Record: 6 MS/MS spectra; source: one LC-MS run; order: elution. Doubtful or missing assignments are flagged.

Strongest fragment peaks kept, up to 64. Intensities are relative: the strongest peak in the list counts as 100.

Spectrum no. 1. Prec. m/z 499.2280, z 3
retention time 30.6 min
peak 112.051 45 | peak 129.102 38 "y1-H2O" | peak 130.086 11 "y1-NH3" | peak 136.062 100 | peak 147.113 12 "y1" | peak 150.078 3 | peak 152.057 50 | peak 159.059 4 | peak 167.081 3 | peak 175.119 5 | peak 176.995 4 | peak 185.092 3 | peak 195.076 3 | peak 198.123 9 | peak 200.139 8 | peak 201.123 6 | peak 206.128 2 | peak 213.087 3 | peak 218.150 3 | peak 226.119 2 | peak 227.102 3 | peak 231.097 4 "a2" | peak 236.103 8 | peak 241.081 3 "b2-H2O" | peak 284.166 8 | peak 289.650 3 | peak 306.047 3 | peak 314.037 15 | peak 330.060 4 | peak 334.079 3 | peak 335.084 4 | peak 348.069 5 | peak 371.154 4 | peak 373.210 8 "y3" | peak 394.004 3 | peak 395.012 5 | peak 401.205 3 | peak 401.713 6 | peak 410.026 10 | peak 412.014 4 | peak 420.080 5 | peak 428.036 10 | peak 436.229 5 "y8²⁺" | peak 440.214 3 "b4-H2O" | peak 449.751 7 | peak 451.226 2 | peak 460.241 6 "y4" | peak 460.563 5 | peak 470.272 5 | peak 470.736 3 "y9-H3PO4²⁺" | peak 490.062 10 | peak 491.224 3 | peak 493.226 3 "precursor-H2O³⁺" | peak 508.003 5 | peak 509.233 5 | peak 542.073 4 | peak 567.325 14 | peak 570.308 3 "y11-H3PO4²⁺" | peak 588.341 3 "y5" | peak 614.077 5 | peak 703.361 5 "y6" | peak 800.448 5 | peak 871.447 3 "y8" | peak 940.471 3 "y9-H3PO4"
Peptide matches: {"EEAKS[Phospho]PADKSPEK": 0.90}

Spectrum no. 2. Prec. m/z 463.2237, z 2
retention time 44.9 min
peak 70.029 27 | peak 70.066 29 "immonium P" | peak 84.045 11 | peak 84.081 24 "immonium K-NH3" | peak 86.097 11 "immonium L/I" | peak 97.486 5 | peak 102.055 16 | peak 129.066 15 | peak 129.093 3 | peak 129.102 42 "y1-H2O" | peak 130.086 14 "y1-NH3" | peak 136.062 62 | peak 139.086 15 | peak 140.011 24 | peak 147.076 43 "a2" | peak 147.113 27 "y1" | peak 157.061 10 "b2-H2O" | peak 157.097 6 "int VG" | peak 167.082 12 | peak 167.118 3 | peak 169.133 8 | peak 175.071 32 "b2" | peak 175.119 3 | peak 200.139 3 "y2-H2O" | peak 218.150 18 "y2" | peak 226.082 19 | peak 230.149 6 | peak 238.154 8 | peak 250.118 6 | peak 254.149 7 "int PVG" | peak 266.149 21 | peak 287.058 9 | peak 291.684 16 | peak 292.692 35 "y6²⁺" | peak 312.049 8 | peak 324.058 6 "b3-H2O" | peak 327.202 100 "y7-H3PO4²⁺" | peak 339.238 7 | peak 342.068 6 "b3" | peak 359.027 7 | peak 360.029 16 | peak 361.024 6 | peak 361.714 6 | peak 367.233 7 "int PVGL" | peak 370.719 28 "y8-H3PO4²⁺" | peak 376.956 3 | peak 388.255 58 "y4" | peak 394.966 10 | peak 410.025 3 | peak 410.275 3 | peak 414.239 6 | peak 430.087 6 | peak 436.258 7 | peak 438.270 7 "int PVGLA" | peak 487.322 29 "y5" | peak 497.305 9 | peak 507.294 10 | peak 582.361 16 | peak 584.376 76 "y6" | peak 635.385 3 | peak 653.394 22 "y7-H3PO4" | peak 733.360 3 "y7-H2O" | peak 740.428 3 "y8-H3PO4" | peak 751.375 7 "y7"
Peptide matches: {"SSS[Phospho]PVGLAK": 0.99}

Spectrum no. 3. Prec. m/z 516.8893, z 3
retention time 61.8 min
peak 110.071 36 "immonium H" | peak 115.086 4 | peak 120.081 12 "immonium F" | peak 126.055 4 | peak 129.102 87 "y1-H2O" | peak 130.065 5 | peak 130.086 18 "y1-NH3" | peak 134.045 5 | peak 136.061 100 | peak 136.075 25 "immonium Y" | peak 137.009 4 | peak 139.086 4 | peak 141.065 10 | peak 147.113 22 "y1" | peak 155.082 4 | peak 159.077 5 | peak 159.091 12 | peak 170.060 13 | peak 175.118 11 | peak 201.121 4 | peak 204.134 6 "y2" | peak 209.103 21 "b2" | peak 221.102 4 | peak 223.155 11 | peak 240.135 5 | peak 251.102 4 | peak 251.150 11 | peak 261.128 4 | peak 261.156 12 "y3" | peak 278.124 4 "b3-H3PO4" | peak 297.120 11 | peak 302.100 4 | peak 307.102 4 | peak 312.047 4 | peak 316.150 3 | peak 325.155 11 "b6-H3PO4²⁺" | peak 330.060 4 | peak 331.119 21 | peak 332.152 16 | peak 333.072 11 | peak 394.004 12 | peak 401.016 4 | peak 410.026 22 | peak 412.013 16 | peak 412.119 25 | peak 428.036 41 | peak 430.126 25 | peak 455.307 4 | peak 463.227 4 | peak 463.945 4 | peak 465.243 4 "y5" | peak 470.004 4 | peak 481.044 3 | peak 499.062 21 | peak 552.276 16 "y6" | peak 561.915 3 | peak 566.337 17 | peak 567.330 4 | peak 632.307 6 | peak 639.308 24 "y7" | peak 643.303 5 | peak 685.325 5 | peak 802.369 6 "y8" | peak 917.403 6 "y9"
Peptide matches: {"HAS[Phospho]QKDYSSGFGGK": 0.99}

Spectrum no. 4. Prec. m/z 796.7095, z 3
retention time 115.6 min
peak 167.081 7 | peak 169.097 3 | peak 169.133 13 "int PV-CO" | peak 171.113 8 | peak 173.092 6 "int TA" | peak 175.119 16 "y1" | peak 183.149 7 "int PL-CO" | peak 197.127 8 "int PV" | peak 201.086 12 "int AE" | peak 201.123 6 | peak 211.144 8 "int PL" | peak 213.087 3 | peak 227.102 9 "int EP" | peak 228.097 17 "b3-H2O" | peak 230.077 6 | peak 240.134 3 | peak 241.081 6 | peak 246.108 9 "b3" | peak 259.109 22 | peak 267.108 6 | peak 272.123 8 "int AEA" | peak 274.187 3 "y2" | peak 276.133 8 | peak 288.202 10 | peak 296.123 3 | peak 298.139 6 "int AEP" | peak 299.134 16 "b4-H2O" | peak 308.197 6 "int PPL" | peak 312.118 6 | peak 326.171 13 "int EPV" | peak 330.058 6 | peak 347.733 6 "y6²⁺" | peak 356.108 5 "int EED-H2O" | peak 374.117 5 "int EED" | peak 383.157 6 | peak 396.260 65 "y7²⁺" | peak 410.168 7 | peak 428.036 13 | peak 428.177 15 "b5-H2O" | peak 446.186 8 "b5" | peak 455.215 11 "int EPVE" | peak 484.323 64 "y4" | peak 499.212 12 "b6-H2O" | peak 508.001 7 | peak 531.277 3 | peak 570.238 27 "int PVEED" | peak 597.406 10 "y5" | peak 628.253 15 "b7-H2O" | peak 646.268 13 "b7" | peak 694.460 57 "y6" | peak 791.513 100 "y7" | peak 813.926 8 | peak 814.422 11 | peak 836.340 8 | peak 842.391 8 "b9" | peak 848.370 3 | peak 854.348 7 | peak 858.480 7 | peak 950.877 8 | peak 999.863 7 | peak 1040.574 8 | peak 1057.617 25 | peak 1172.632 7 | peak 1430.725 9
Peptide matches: {"SGTAEAEPVEEDS[Phospho]SQPPLPLVR": 0.55, "SGTAEAEPVEEDSS[Phospho]QPPLPLVR": 0.35}
Localization is not certain.

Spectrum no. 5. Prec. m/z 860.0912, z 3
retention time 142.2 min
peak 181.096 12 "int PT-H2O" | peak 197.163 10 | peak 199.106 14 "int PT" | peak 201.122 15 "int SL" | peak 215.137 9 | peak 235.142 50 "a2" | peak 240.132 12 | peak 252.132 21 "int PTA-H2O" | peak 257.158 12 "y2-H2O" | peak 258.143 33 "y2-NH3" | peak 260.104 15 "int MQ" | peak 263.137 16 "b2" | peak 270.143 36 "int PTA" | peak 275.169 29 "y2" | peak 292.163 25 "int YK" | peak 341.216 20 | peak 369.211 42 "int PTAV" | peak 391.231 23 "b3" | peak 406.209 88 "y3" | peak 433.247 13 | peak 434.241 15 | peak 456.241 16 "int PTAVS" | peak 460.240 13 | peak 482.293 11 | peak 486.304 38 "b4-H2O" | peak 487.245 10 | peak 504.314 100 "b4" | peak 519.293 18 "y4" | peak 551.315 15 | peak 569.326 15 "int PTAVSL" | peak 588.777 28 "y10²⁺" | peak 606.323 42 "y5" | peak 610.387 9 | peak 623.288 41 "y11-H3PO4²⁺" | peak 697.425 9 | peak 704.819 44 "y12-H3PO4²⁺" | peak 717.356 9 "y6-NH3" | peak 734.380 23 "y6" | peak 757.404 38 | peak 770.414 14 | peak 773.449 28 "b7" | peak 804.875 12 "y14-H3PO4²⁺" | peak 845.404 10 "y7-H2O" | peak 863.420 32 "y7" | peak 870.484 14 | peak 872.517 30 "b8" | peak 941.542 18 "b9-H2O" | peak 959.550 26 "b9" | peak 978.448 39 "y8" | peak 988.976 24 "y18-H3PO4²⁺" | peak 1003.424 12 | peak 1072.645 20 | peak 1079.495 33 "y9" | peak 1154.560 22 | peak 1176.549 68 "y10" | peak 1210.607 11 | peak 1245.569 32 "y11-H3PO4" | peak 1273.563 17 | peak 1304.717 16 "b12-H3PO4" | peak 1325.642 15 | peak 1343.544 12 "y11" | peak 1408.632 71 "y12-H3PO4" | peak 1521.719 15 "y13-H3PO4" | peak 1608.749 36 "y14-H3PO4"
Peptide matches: {"VYKLPTAVSLYS[Phospho]PTDEQSIMQK": 0.99}

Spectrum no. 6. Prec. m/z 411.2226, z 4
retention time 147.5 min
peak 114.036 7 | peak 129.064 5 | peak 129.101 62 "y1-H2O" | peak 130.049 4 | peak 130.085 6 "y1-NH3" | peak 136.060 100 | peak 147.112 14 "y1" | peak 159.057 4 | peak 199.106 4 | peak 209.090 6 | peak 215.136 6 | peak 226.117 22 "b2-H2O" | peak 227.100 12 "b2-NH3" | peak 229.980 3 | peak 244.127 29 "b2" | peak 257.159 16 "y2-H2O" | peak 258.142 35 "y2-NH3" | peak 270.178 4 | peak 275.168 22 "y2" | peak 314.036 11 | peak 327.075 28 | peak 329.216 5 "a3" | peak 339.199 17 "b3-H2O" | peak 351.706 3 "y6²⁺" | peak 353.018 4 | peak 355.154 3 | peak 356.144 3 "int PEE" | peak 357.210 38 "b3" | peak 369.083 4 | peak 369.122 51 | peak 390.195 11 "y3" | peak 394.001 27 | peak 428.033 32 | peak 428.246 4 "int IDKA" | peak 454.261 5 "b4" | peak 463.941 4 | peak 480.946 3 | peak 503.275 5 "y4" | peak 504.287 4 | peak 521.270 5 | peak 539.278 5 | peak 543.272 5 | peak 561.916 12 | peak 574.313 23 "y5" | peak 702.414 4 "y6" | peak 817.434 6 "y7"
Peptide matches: {"DKIPEEIDKALDQK": 0.99}

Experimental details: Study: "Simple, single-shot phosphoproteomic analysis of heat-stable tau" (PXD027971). Organisms in this study: Macaca mulatta and Rattus norvegicus. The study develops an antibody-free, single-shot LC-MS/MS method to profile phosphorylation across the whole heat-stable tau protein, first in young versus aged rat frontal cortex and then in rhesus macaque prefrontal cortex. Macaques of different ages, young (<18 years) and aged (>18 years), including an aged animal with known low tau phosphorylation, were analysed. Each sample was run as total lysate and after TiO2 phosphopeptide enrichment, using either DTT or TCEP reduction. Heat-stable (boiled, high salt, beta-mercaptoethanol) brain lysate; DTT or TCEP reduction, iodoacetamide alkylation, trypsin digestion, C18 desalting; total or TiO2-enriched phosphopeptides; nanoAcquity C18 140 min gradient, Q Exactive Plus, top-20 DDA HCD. Sample details: material: dorsolateral prefrontal cortex; time: 28.6 years of age; age group: aged; extract: heat-stable fraction, TiO2 phosphopeptide enrichment. The digestion used trypsin.